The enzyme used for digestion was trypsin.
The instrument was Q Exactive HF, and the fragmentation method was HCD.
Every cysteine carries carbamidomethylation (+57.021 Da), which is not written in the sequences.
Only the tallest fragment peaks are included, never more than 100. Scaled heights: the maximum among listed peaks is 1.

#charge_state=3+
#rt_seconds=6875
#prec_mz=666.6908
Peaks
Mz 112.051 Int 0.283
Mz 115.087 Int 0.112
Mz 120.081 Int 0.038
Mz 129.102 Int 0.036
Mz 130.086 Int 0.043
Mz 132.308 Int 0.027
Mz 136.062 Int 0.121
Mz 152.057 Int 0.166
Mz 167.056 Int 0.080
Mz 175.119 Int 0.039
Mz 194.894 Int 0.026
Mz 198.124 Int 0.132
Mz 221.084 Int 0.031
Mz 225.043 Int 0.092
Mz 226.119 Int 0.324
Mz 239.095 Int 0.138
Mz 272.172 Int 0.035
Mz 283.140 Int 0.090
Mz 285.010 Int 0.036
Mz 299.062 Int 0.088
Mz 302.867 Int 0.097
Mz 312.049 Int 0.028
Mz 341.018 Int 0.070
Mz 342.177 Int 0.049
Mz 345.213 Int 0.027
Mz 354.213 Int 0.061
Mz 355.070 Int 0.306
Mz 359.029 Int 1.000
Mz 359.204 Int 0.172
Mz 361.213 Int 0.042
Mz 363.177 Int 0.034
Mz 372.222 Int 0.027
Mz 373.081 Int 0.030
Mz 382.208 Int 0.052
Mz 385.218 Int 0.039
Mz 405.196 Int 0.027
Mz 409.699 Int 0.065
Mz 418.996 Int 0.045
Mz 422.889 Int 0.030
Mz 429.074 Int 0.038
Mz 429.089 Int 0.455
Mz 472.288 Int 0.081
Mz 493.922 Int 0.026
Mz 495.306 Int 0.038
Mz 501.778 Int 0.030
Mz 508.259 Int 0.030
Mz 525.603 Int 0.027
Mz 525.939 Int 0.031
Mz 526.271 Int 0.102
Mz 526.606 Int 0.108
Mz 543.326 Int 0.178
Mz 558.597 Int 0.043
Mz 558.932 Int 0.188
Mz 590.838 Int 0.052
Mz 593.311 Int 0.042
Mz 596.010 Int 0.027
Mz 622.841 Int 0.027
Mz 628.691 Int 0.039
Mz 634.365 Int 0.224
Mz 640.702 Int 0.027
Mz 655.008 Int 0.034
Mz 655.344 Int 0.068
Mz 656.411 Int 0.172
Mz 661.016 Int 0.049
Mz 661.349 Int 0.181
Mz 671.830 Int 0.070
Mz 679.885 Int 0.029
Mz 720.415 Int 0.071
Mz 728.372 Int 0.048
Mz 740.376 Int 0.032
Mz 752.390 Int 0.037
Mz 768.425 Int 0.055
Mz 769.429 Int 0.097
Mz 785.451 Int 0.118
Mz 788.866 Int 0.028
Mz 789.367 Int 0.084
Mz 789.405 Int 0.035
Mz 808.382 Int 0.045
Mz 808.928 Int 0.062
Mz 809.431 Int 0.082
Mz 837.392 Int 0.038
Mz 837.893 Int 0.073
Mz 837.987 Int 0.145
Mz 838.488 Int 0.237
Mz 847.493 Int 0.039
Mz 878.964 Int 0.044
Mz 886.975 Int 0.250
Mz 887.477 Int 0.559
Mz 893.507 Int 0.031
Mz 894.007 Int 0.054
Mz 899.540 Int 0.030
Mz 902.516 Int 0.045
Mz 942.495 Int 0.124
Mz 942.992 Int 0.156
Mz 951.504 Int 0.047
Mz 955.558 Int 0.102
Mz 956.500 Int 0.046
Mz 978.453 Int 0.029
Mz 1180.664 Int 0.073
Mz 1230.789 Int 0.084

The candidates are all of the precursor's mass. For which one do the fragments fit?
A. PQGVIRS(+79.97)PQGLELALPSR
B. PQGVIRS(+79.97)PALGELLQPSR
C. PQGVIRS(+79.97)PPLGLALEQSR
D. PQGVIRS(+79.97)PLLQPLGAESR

The answer is A, PQGVIRS(+79.97)PQGLELALPSR. b and y ions that find a matching peak: 18 for A, 11 for B, 10 for C and 10 for D.

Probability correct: 99%
Ion assignments: y1 = 175.119; a2 = 198.124; b2 = 226.119; b3 = 283.140; y3-NH3 = 342.177; a4 = 354.213; y3 = 359.204; b4 = 382.208; b7(2+) = 409.699; y4 = 472.288; b10-H3PO4(2+) = 501.778; y5 = 543.326; y11(2+) = 590.838; b12-H3PO4(2+) = 622.841; b6-NH3 = 634.365; y6 = 656.411; precursor-NH3(3+) = 661.016; b12(2+) = 671.830; b7-H3PO4 = 720.415; b13(2+) = 728.372; y13(2+) = 752.390; y7-NH3 = 768.425; y7 = 785.451; y14(2+) = 808.928; y14(2+) iso1 = 809.431; y16-H3PO4(2+) = 837.987; y16-H3PO4(2+) iso1 = 838.488; y16(2+) = 886.975; y17-NH3(2+) = 942.495; y17-NH3(2+) iso1 = 942.992; y9 = 955.558; y11 = 1180.664